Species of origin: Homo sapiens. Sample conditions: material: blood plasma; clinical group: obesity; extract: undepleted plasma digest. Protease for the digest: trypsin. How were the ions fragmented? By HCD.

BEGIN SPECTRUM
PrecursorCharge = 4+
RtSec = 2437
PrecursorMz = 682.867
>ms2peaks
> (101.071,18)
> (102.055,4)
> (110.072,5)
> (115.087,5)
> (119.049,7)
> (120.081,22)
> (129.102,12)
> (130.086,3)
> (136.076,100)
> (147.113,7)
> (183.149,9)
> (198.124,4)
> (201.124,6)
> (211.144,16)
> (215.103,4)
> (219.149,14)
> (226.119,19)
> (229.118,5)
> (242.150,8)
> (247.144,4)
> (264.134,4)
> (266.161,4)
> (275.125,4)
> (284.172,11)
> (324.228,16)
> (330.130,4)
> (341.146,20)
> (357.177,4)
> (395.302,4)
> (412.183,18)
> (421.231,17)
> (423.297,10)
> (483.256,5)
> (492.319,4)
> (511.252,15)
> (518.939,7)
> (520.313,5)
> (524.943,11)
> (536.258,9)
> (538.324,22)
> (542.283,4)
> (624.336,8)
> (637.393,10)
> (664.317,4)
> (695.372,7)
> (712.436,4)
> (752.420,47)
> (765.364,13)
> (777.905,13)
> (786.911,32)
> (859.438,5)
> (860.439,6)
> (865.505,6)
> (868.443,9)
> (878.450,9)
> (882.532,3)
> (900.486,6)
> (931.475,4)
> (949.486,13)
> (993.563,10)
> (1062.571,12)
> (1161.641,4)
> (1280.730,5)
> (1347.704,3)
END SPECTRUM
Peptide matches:
  PLLVDVDLQYPQDAVLALTQN[+0.9840]HHK 0.98
PTMs: deamidation on N21 | Chemical formula: C123H194N32O38 | Cleavages seen: 20 of 23 | Source protein: Inter-alpha-trypsin inhibitor heavy chain H1 (ITIH1, P19827) | Residues: 478-501 | Protein's organism: Homo sapiens | Precursor neutral mass: 2727.439 Da
Annotated peaks: immonium Q = 101.071 | immonium H = 110.072 | y1-H2O = 129.102 | y1-NH3 = 130.086 | immonium Y = 136.076 | y1 = 147.113 | a2 = 183.149 | int(PQ-CO) = 198.124 | int(DL-CO) = 201.124 | b2 = 211.144 | int(VD) = 215.103 | int(PQ) = 226.119 | int(DL) = 229.118 | int(LQ) = 242.150 | y2-H2O = 266.161 | int(HH) = 275.125 | y2 = 284.172 | b3 = 324.228 | int(DVD) = 330.130 | int(PQD) = 341.146 | int(DLQ) = 357.177 | a4 = 395.302 | int(PQDA) = 412.183 | y3 = 421.231 | b4 = 423.297 | int(PQDAV) = 511.252 | b5-H2O = 520.313 | y14+++ = 524.943 | y4 = 536.258 | b5 = 538.324 | int(PQDAVL) = 624.336 | b6 = 637.393 | y5 = 664.317 | b7 = 752.420 | y6 = 765.364 | y14-H2O++ = 777.905 | y14++ = 786.911 | y15-H2O++ = 859.438 | y7-H2O = 860.439 | b8 = 865.505 | y15++ = 868.443 | y7 = 878.450 | y8-H2O = 931.475 | y8 = 949.486 | b9 = 993.563 | y9 = 1062.571 | y10 = 1161.641 | y12 = 1347.704